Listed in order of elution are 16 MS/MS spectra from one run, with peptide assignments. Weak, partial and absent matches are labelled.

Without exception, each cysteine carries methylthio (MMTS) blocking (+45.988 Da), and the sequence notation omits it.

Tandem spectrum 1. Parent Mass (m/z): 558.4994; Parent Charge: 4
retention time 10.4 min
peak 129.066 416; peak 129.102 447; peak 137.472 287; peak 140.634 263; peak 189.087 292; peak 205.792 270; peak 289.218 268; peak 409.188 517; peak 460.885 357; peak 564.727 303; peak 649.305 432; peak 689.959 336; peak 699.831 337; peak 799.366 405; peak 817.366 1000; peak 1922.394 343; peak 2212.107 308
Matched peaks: 129.102 is y1-H2O; 189.087 is internal ST; 409.188 is y8 2+; 649.305 is y12 2+; 699.831 is y13 2+; 799.366 is y8-H2O; 817.366 is y8
Sequence: QGSSEEQSTHSQKPEGGSQDK
Reliability: 60%
Close rivals: something else - 40%
Measured neutral mass: 2229.968 Da

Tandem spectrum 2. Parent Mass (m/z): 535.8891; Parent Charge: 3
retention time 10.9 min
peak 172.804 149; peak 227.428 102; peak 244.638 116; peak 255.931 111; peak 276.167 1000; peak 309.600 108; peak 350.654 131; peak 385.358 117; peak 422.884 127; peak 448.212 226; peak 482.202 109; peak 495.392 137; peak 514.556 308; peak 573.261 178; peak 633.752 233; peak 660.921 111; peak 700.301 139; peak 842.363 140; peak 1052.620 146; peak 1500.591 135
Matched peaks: 276.167 is y2; 350.654 is y6 2+; 448.212 is y4; 514.556 is prec-CH4SO 3+; 573.261 is b5; 700.301 is y6; 842.363 is b8-CH4SO
Sequence: RGTEEAM(ox)DHDGDTR
Reliability: 90%
Close rivals: none found
Precursor error: -1.9 ppm; Measured neutral mass: 1604.645 Da

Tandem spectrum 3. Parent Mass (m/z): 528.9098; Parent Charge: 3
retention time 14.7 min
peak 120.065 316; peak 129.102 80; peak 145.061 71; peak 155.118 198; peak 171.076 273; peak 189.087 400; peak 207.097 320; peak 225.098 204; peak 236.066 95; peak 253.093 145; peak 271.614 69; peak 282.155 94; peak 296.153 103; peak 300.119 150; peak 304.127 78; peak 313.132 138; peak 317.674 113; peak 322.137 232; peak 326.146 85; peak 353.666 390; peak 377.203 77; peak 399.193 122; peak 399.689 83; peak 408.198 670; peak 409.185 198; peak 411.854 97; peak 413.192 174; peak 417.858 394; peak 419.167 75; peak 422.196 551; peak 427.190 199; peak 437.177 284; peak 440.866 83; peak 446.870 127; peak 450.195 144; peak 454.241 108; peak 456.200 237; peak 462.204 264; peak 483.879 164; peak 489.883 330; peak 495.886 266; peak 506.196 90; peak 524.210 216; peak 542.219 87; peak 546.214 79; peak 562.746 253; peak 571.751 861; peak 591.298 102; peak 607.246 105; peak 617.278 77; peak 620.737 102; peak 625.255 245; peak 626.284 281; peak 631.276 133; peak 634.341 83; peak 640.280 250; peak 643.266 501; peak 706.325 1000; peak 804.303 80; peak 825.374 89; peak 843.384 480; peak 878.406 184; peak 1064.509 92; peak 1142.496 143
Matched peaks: 129.102 is y1-H2O; 145.061 is b2; 317.674 is y5 2+; 377.203 is y3; 634.341 is y5; 878.406 is y7; 1064.509 is y9
Sequence: SGTTSSSVDEEKTEK
Reliability: 90%
Close rivals: none found
Precursor error: -5.5 ppm; Taxon: Marchantia polymorpha; Measured neutral mass: 1583.708 Da

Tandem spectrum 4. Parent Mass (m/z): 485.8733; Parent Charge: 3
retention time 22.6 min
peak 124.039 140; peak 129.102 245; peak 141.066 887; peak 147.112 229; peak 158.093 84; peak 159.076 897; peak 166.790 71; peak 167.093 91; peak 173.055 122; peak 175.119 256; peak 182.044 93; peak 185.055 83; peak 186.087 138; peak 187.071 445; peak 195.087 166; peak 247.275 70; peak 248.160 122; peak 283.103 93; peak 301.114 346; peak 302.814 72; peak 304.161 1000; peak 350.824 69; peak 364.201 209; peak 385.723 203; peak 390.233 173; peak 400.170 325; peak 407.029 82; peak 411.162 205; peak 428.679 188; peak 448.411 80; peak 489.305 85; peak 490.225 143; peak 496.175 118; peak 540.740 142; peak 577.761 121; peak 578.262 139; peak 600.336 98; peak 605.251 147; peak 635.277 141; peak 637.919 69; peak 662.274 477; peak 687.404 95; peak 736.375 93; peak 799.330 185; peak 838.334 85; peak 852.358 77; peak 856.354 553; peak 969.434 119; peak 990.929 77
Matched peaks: 158.093 is y1-NH3; 159.076 is a2; 167.093 is internal GH-CO; 173.055 is internal DG; 175.119 is y1; 186.087 is internal GQ; 187.071 is b2; 195.087 is internal GH; 301.114 is internal DGQ; 304.161 is y2; 400.170 is y7 2+; 428.679 is y8 2+; 490.225 is y4; 540.740 is y10-NH3 2+; 577.761 is y11 2+; 578.262 is y11 2+ M+1; 605.251 is y5; 635.277 is y12 2+; 662.274 is y6; 799.330 is y7; 838.334 is y8-H2O; 856.354 is y8; 969.434 is y9
Sequence: GEDGQLGHGDADER
Reliability: 99%
Close rivals: none found
Precursor error: -2.8 ppm; Taxon: Marchantia polymorpha; Measured neutral mass: 1454.598 Da

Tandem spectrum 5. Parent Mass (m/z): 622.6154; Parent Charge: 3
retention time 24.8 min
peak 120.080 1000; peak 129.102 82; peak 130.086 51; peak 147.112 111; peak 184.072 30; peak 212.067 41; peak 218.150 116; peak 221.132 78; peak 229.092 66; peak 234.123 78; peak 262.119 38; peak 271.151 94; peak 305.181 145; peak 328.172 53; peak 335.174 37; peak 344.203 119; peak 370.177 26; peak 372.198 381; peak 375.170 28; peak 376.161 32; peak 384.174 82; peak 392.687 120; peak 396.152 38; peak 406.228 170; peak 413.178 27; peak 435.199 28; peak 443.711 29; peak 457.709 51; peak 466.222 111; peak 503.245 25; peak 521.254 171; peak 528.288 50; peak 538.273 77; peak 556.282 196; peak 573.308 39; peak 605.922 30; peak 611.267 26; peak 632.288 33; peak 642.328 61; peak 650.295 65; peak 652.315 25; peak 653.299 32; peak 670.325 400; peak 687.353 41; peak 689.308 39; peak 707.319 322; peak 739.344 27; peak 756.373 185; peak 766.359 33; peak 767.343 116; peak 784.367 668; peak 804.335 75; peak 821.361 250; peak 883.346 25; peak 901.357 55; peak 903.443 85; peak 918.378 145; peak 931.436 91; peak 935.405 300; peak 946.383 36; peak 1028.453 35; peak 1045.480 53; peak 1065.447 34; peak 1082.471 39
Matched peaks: 120.080 is imm(F); 129.102 is y1-H2O; 130.086 is y1-NH3; 147.112 is y1; 218.150 is y2; 229.092 is internal NN; 234.123 is internal NF-CO; 262.119 is internal NF; 271.151 is b2; 305.181 is y3; 344.203 is a3; 372.198 is b3; 376.161 is internal NNF; 384.174 is b7-NH3 2+; 392.687 is b7 2+; 406.228 is y4; 413.178 is internal PSNN; 457.709 is b8-NH3 2+; 466.222 is b8 2+; 503.245 is y5-H2O; 521.254 is y5; 528.288 is a5; 538.273 is b5-H2O; 556.282 is b5; 632.288 is y6-H2O; 642.328 is a6; 650.295 is y6; 652.315 is b6-H2O; 653.299 is b6-NH3; 670.325 is b6; 689.308 is y7-H2O; 707.319 is y7; 756.373 is a7; 766.359 is b7-H2O; 767.343 is b7-NH3; 784.367 is b7; 804.335 is y8-NH3; 821.361 is y8; 903.443 is a8; 918.378 is y9-NH3; 931.436 is b8; 935.405 is y9; 1028.453 is b9-NH3; 1045.480 is b9; 1065.447 is y10-NH3; 1082.471 is y10
Sequence: RNTPSNNFNNGEDTSAK
Reliability: 99%
Close rivals: none found
Precursor error: -3.0 ppm; Taxon: Marchantia polymorpha; Measured neutral mass: 1864.824 Da

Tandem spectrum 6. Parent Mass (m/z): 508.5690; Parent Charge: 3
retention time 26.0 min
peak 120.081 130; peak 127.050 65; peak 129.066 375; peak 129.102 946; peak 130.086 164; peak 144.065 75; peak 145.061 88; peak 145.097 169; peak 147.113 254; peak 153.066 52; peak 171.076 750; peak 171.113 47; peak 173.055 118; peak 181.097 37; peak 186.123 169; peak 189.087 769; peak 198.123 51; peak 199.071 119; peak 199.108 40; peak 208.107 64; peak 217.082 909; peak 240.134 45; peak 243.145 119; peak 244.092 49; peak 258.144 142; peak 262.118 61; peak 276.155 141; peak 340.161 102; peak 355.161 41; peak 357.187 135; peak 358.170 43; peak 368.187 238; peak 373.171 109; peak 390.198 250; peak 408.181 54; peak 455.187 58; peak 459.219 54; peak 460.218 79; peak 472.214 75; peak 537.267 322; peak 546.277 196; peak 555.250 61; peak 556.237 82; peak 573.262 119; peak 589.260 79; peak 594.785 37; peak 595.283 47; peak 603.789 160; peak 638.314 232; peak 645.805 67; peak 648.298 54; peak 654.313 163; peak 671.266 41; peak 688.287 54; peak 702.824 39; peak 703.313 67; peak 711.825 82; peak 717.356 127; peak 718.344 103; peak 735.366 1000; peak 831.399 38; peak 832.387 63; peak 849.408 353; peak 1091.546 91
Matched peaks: 120.081 is imm(F); 129.102 is y1-H2O; 130.086 is y1-NH3; 145.061 is internal DG-CO; 147.113 is y1; 171.113 is internal PT-CO; 173.055 is internal DG; 181.097 is internal PT-H2O; 186.123 is internal GK; 189.087 is a2; 199.071 is b2-H2O; 199.108 is internal PT; 217.082 is b2; 243.145 is internal KN; 244.092 is internal NE; 258.144 is y2-H2O; 262.118 is internal FN; 276.155 is y2; 357.187 is internal GGKN; 358.170 is internal DGGK; 368.187 is y6 2+; 373.171 is y3-NH3; 390.198 is y3; 460.218 is internal NPTF; 537.267 is y4; 546.277 is y10 2+; 589.260 is internal PTFNE; 594.785 is y11-H2O 2+; 595.283 is y11-H2O 2+ M+1; 603.789 is y11 2+; 638.314 is y5; 645.805 is y12-NH3 2+; 654.313 is y12 2+; 702.824 is y13-H2O 2+; 703.313 is y13-NH3 2+; 711.825 is y13 2+; 717.356 is y6-H2O; 718.344 is y6-NH3; 735.366 is y6; 831.399 is y7-H2O; 832.387 is y7-NH3; 849.408 is y7; 1091.546 is y10
Sequence: TDTDGGKNPTFNEK
Reliability: 99%
Close rivals: none found
Precursor error: -3.1 ppm; Measured neutral mass: 1522.685 Da

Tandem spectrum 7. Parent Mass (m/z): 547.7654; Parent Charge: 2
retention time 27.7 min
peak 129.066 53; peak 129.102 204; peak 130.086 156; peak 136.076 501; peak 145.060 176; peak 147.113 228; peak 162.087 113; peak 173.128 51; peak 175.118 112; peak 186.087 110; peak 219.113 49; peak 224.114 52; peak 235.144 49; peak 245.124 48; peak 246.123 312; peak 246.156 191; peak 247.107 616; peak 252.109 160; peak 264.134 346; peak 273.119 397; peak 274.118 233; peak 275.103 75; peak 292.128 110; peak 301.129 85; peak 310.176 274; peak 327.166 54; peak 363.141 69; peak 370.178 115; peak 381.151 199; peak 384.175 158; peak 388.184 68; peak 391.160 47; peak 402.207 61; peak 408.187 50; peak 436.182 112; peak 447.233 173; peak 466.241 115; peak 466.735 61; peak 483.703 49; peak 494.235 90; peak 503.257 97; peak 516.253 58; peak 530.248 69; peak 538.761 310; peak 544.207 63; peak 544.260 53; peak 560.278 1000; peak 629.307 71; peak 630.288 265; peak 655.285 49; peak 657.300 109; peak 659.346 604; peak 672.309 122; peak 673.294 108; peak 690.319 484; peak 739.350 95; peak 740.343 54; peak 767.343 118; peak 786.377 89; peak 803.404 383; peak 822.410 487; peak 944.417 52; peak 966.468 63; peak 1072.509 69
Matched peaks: 129.102 is y1-H2O; 130.086 is y1-NH3; 136.076 is imm(Y); 147.113 is y1; 224.114 is internal NH-CO; 252.109 is internal NH; 264.134 is a2; 274.118 is b2-H2O; 275.103 is b2-NH3; 292.128 is b2; 301.129 is internal HY; 310.176 is y2; 363.141 is internal ENH-H2O; 381.151 is internal ENH; 384.175 is b6-H2O 2+; 388.184 is b3-NH3; 402.207 is y6 2+; 447.233 is y3; 494.235 is internal IENH; 538.761 is prec-H2O 2+; 630.288 is b5-H2O; 672.309 is y5-H2O; 673.294 is y5-NH3; 690.319 is y5; 767.343 is b6-H2O; 786.377 is y6-NH3; 803.404 is y6; 966.468 is y7
Sequence: QYIENHYK
Reliability: 99%
Close rivals: none found
Precursor error: -2.7 ppm; Measured neutral mass: 1093.516 Da

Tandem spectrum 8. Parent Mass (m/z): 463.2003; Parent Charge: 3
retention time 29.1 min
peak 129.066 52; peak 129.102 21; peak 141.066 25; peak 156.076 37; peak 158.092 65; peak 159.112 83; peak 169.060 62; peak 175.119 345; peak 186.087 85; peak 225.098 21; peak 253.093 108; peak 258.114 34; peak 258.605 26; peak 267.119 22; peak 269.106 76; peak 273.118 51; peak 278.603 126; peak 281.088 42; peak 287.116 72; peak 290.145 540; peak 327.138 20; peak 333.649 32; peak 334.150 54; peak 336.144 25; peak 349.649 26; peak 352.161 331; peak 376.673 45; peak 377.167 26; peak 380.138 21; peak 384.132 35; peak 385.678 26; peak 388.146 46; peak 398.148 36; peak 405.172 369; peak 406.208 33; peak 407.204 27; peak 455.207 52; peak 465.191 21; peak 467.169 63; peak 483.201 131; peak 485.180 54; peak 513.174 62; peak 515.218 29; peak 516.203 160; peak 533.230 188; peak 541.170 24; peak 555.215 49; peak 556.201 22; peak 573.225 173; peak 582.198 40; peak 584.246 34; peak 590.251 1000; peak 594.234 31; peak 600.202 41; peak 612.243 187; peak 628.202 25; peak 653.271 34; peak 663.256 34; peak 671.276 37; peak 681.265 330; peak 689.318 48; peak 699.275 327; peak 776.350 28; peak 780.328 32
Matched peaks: 158.092 is y1-NH3; 175.119 is y1; 186.087 is internal GQ; 225.098 is internal DH-CO; 253.093 is internal DH; 258.114 is y4-H2O 2+; 258.605 is y4-NH3 2+; 267.119 is y4 2+; 269.106 is internal HM; 273.118 is y2-NH3; 287.116 is y5-NH3 2+; 290.145 is y2; 334.150 is b3-H2O; 352.161 is b3; 380.138 is internal HME-H2O; 384.132 is internal DHM; 388.146 is y3-NH3; 398.148 is internal HME; 405.172 is y3; 455.207 is a4; 465.191 is b4-H2O; 483.201 is b4; 485.180 is internal HMES; 513.174 is internal DHME; 515.218 is y4-H2O; 516.203 is y4-NH3; 533.230 is y4; 573.225 is y5-NH3; 584.246 is a5; 590.251 is y5; 594.234 is b5-H2O; 612.243 is b5; 671.276 is a6; 681.265 is b6-H2O; 689.318 is y6; 699.275 is b6; 776.350 is y7; 780.328 is b7-H2O
Sequence: VDHMESVGQDDR
Reliability: 99%
Close rivals: none found
Precursor error: -3.1 ppm; Taxon: Marchantia polymorpha; Measured neutral mass: 1386.579 Da

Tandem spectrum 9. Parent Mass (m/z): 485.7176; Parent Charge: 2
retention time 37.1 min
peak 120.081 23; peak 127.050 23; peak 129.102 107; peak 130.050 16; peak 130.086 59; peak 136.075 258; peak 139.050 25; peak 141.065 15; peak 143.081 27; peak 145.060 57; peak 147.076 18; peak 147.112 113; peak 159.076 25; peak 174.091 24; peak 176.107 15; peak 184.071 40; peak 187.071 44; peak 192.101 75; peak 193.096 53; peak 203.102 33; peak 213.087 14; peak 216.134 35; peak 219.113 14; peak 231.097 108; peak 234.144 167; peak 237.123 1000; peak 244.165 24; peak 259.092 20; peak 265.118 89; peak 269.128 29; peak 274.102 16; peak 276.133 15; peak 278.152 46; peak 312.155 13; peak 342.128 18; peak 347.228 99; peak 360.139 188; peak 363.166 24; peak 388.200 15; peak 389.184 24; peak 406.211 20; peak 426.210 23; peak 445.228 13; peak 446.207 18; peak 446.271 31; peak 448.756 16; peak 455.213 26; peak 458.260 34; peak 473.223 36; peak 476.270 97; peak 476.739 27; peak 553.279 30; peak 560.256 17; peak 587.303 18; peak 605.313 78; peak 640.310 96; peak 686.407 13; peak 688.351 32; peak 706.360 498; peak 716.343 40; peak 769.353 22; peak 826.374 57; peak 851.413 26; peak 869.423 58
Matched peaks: 120.081 is imm(F); 127.050 is b2-H2O; 129.102 is y1-H2O; 130.086 is y1-NH3; 145.060 is b2; 147.112 is y1; 184.071 is b3-H2O; 278.152 is y2; 388.200 is y3-H2O; 389.184 is y3-NH3; 406.211 is y3; 553.279 is y4; 640.310 is y5; 769.353 is y6; 826.374 is y7
Sequence: GSGESFQMK
Reliability: 90%
Close rivals: none found
Precursor error: -2.0 ppm; Taxon: Marchantia polymorpha; Measured neutral mass: 969.421 Da
Probably co-isolated: TYTEELSK [z=2] - 234.144 is y2; 265.118 is b2; 347.228 is y3; 476.270 is y4; 605.313 is y5; 706.360 is y6; 869.423 is y7

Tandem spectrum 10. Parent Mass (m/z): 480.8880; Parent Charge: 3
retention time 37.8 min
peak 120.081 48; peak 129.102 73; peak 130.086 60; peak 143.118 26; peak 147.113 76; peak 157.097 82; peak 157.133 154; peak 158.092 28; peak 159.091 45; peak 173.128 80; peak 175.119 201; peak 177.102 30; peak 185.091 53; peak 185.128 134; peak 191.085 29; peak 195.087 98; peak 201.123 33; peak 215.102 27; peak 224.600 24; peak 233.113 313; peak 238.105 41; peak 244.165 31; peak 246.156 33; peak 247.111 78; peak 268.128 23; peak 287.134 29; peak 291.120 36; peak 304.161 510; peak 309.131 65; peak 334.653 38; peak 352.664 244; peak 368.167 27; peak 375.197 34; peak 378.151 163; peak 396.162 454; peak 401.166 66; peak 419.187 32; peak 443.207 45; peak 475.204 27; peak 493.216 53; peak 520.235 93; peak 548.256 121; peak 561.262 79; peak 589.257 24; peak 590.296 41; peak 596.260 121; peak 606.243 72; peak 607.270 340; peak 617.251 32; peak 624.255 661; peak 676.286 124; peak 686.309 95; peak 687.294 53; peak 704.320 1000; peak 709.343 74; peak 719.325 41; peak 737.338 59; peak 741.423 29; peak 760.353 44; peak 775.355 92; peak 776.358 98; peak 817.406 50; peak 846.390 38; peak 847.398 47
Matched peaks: 157.097 is internal SP-CO; 158.092 is y1-NH3; 175.119 is y1; 185.091 is internal SP; 195.087 is b2; 238.105 is b5-H2O 2+; 247.111 is b5 2+; 287.134 is y2-NH3; 291.120 is b3-H2O; 304.161 is y2; 309.131 is b3; 352.664 is y6 2+; 368.167 is a4; 378.151 is b4-H2O; 396.162 is b4; 401.166 is internal PSTD; 419.187 is y3; 475.204 is b5-H2O; 493.216 is b5; 520.235 is y4; 589.257 is y5-H2O; 596.260 is a6; 606.243 is b6-H2O; 607.270 is y5; 624.255 is b6; 686.309 is y6-H2O; 687.294 is y6-NH3; 704.320 is y6; 709.343 is a7; 719.325 is b7-H2O; 737.338 is b7; 817.406 is y7
Sequence: HGNSPMLPSTDER
Reliability: 99%
Close rivals: none found
Precursor error: -2.9 ppm; Measured neutral mass: 1439.642 Da
Probably co-isolated: LAVDADEAR [z=2] - 185.128 is b2; 246.156 is y2; 375.197 is y3; 561.262 is y5; 676.286 is y6; 775.355 is y7; 846.390 is y8

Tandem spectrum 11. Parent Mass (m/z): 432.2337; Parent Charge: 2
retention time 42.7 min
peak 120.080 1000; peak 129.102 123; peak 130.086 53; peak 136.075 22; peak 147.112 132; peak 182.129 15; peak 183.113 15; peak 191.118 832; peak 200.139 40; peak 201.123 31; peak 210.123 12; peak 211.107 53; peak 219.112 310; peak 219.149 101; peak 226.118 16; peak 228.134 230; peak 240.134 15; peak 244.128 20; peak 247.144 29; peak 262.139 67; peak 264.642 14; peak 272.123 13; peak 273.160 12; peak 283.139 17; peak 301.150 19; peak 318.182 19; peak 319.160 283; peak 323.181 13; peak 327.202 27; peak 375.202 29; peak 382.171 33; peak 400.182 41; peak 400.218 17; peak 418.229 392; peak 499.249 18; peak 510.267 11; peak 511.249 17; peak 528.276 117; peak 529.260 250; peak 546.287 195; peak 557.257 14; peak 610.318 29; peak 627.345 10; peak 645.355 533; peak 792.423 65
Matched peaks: 120.080 is imm(F); 129.102 is y1-H2O; 130.086 is y1-NH3; 147.112 is y1; 191.118 is a2; 200.139 is internal VQ-CO; 219.112 is b2; 219.149 is internal FV-CO; 228.134 is internal VQ; 244.128 is y2-H2O; 247.144 is internal FV; 262.139 is y2; 264.642 is y5-H2O 2+; 272.123 is internal VGD; 301.150 is y3-H2O; 318.182 is b3; 319.160 is y3; 323.181 is y6 2+; 327.202 is internal VQV; 375.202 is internal FVQ; 400.182 is internal QVGD; 400.218 is y4-H2O; 418.229 is y4; 528.276 is b5-NH3; 529.260 is y5-NH3; 546.287 is y5; 627.345 is y6-H2O; 645.355 is y6; 792.423 is y7
Sequence: AFVQVGDK
Reliability: 99%
Close rivals: none found
Precursor error: -2.3 ppm; Measured neutral mass: 862.453 Da

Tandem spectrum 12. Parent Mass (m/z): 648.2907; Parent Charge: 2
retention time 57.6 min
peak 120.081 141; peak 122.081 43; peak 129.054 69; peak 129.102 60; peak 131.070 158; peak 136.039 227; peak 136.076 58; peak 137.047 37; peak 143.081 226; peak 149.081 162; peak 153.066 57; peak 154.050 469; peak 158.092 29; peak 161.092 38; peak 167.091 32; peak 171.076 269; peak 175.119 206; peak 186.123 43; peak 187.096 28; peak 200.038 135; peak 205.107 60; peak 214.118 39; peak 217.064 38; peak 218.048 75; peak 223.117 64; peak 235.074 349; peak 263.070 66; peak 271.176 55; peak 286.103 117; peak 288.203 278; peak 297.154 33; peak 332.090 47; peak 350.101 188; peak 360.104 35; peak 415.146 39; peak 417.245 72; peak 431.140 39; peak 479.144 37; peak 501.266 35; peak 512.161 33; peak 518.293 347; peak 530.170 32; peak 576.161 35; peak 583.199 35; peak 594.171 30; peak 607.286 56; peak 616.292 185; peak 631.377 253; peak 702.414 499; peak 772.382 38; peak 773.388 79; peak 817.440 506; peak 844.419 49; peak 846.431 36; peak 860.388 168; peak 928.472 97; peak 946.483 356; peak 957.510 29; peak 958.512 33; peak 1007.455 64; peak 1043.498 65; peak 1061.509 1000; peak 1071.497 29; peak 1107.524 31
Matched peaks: 158.092 is y1-NH3; 171.076 is b2-CH4SO; 175.119 is y1; 217.064 is b2-H2O; 235.074 is b2; 263.070 is internal M(ox)D; 271.176 is y2-NH3; 286.103 is b3-CH4SO; 288.203 is y2; 332.090 is b3-H2O; 350.101 is b3; 360.104 is internal DED; 415.146 is b4-CH4SO; 417.245 is y3; 431.140 is internal DEDA; 479.144 is b4; 501.266 is y4-NH3; 518.293 is y4; 530.170 is b5-CH4SO; 576.161 is b5-H2O; 594.171 is b5; 616.292 is prec-CH4SO 2+; 631.377 is y5; 702.414 is y6; 817.440 is y7; 928.472 is y8-H2O; 946.483 is y8; 1043.498 is y9-H2O; 1061.509 is y9
Sequence: SM(ox)DEDAITEIR
Reliability: 99%
Close rivals: none found
Precursor error: -3.3 ppm; Measured neutral mass: 1294.567 Da

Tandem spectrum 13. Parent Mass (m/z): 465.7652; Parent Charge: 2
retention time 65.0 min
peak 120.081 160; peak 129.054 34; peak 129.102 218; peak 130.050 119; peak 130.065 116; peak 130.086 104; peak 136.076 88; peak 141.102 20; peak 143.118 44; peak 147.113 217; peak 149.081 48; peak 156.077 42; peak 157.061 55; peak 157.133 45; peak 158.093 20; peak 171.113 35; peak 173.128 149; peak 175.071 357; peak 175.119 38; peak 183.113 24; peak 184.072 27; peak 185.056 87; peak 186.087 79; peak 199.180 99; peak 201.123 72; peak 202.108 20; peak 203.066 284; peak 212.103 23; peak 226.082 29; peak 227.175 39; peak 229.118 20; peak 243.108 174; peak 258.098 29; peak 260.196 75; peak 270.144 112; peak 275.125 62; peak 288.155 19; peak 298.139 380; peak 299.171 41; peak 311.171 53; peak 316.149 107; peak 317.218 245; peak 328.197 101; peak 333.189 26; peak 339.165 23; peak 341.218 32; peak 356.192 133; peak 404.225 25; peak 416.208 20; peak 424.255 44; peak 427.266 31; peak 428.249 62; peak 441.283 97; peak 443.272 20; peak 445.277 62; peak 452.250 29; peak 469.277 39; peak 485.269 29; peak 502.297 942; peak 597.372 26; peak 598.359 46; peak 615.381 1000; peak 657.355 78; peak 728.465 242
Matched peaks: 129.102 is y1-H2O; 130.086 is y1-NH3; 143.118 is internal LG-CO; 147.113 is y1; 158.093 is internal GQ-CO; 171.113 is internal LG; 173.128 is internal SL-CO; 175.071 is a2; 183.113 is internal SL-H2O; 185.056 is b2-H2O; 186.087 is internal GQ; 199.180 is internal LL-CO; 201.123 is internal SL; 203.066 is b2; 227.175 is internal LL; 243.108 is internal GQG; 260.196 is y2; 288.155 is a3; 298.139 is b3-H2O; 299.171 is internal LGQ; 316.149 is b3; 317.218 is y3; 356.192 is internal LGQG; 427.266 is y4-H2O; 428.249 is y4-NH3; 445.277 is y4; 485.269 is y5-NH3; 502.297 is y5; 598.359 is y6-NH3; 615.381 is y6; 728.465 is y7
Sequence: DSLLGQGLK
Reliability: 99%
Close rivals: none found
Precursor error: -2.5 ppm; Taxon: Marchantia polymorpha; Measured neutral mass: 929.516 Da

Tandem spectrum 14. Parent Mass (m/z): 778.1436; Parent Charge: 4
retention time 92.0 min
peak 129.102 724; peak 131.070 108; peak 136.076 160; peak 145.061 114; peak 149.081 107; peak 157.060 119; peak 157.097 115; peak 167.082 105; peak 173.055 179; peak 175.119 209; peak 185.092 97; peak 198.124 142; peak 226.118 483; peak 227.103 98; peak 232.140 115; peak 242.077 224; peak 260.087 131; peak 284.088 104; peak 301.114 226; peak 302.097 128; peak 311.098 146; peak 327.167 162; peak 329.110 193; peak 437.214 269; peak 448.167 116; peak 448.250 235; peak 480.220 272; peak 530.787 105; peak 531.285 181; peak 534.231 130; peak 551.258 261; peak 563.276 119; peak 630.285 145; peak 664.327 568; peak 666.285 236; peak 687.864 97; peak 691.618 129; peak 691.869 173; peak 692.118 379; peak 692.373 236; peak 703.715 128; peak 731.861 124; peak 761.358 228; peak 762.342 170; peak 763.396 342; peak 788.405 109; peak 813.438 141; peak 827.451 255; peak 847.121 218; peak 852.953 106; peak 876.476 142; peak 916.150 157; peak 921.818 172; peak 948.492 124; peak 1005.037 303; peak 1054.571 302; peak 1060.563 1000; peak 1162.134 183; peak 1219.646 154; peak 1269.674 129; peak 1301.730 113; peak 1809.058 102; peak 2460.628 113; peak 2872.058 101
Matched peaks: 145.061 is a2; 173.055 is b2; 175.119 is y1; 242.077 is b3-H2O; 260.087 is b3; 327.167 is internal PQT; 329.110 is b4-H2O; 448.250 is y4; 530.787 is y10 2+; 563.276 is y5; 664.327 is y6; 763.396 is y7; 876.476 is y8; 921.818 is y25 3+; 948.492 is y17 2+; 1005.037 is y18 2+; 1054.571 is y19 2+; 1060.563 is y10; 1269.674 is y23 2+; 1301.730 is y12
Sequence: GDSSPQTDTIVLQDHDVLKPSLVTDSVSR
Reliability: 99%
Close rivals: none found
Precursor error: -3.9 ppm; Taxon: Marchantia polymorpha; Measured neutral mass: 3108.545 Da

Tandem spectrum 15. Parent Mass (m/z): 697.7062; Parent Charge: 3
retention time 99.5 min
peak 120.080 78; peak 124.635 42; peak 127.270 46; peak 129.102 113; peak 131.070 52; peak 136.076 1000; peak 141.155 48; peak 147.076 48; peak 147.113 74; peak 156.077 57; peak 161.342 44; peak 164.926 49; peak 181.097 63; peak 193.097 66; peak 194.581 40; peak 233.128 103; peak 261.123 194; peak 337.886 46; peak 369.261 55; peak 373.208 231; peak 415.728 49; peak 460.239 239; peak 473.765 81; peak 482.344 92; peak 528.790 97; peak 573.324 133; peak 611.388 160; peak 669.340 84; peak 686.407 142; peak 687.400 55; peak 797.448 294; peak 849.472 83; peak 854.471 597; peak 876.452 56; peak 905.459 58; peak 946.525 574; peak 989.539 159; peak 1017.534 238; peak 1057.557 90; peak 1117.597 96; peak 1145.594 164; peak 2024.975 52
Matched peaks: 129.102 is y1-H2O; 136.076 is imm(Y); 147.113 is y1; 233.128 is internal PY-CO; 261.123 is internal PY; 369.261 is b3; 373.208 is y3; 460.239 is y4; 473.765 is y8 2+; 482.344 is b4; 528.790 is y9-H2O 2+; 573.324 is y5; 611.388 is b5; 686.407 is y6; 797.448 is b7; 849.472 is y7; 854.471 is b8; 946.525 is y8; 989.539 is a9; 1017.534 is b9; 1057.557 is y9-NH3; 1117.597 is a10; 1145.594 is b10
Sequence: RLVLEADGYQPYLLSPEK
Reliability: 99%
Close rivals: none found
Precursor error: -3.8 ppm; Taxon: Marchantia polymorpha; Measured neutral mass: 2090.097 Da

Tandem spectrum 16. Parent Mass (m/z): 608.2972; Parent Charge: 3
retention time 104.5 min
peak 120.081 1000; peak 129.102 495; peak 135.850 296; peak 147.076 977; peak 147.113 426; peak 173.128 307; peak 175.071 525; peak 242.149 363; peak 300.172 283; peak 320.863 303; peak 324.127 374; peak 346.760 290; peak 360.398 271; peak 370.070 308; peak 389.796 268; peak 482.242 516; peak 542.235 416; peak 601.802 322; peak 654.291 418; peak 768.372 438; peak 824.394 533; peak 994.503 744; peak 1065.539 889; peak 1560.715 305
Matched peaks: 120.081 is imm(F); 129.102 is y1-H2O; 147.076 is a2; 147.113 is y1; 175.071 is b2; 242.149 is internal AGI; 324.127 is internal DAH; 482.242 is y4; 601.802 is y12 2+; 654.291 is y6; 768.372 is y15 2+; 824.394 is y8; 994.503 is y10; 1065.539 is y11
Sequence: SSIFDAHAGIGLGDGFMK
Reliability: 99%
Close rivals: none found
Precursor error: -1.2 ppm; Taxon: Marchantia polymorpha; Measured neutral mass: 1821.870 Da

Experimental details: Source species: Marchantia polymorpha. Cleavage enzyme: trypsin. Instrument = Orbitrap Exploris 480; fragmentation = HCD.